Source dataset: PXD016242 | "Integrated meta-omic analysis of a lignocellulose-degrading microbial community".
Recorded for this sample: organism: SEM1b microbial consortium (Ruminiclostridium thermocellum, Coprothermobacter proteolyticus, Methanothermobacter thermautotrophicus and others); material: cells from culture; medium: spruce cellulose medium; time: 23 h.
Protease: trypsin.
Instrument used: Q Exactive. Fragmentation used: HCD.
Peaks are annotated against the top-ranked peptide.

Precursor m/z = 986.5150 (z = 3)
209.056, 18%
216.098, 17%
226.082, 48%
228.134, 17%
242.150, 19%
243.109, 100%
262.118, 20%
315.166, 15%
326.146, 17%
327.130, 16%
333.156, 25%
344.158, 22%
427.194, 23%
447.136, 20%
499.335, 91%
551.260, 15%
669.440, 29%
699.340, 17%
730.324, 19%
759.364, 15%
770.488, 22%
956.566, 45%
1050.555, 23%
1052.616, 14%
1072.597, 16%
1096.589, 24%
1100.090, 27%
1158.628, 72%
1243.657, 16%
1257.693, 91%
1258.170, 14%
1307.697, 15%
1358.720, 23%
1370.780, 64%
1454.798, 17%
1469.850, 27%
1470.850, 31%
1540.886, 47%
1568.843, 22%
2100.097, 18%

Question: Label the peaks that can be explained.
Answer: 243.109 b2 | 1257.693 y11 | 499.335 y4 | 1158.628 y10 | 1370.780 y12 | 226.082 b2-NH3 | 1540.886 y14 | 956.566 y8 | 1470.850 y13 iso1 | 669.440 y6 | 1469.850 y13 | 1100.090 y20++ | 427.194 b4-H2O | 1050.555 y19++ | 344.158 b3 | 770.488 y7 | 447.136 internal-SEDD | 2100.097 y19 | 326.146 b3-H2O | 216.098 internal-TN | 327.130 b3-NH3 | 315.166 internal-TNV | 759.364 b7 | 1307.697 y24++

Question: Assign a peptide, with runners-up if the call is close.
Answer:
1. NQTTTNVVSEDDIAVIVSDWTGIPVKR 99%

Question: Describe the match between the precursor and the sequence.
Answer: Calculated m/z 986.5120 implies an error of +3.0 ppm.

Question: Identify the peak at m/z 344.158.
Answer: The m/z 344.158 peak is b3, meaning the first 3 residues (NQT), charge 1+.